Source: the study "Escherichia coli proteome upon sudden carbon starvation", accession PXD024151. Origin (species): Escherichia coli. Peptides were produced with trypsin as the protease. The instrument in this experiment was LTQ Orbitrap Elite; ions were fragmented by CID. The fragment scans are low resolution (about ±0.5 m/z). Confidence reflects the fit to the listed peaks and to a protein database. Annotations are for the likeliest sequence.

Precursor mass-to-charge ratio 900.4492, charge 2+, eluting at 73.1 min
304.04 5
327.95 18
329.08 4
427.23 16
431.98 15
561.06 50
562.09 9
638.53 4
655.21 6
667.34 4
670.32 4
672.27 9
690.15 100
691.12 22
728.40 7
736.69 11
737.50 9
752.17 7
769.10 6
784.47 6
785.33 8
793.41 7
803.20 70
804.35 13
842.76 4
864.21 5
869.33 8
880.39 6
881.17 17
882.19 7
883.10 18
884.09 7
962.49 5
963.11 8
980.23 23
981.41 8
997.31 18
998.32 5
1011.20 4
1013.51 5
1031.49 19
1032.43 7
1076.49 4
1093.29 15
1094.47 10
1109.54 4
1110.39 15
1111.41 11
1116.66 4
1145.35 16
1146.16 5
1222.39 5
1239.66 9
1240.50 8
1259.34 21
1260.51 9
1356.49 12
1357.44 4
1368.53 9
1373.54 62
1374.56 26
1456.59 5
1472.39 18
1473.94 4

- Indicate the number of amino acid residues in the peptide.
  Its length is 15 residues.

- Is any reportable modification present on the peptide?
  No, there is none to report.

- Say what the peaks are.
  304.04 y2, 327.95 b3, 427.23 b4, 431.98 y3, 561.06 y4, 562.09 y4 iso1, 655.21 b6, 672.27 y5-H2O, 690.15 y5, 691.12 y5 iso1, 736.69 y12 2+, 752.17 b7-NH3, 769.10 b7, 793.41 y13 2+, 803.20 y6, 804.35 y6 iso1, 842.76 y14 2+, 880.39 b8-H2O, 881.17 b8-NH3, 882.19 b8-NH3 iso1, 980.23 b9-NH3, 981.41 b9-NH3 iso1, 997.31 b9, 998.32 b9 iso1, 1031.49 y8, 1032.43 y8 iso1, 1093.29 b10-NH3, 1094.47 b10-NH3 iso1, 1110.39 b10, 1111.41 b10 iso1, 1145.35 y9, 1146.16 y9 iso1, 1222.39 b11-NH3, 1239.66 b11, 1240.50 b11 iso1, 1259.34 y10, 1260.51 y10 iso1, 1356.49 y11-NH3, 1357.44 y11-NH3 iso1, 1368.53 b12, 1373.54 y11, 1374.56 y11 iso1, 1472.39 y12

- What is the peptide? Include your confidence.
  DVIVNNNEVIEEQER (confidence 99%)

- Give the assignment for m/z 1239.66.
  The ion at m/z 1239.66 is b11, corresponding to the first 11 residues (DVIVNNNEVIE), charge 1+.

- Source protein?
  Phosphoethanolamine transferase OpgE (opgE, P75785), residues 182 to 196.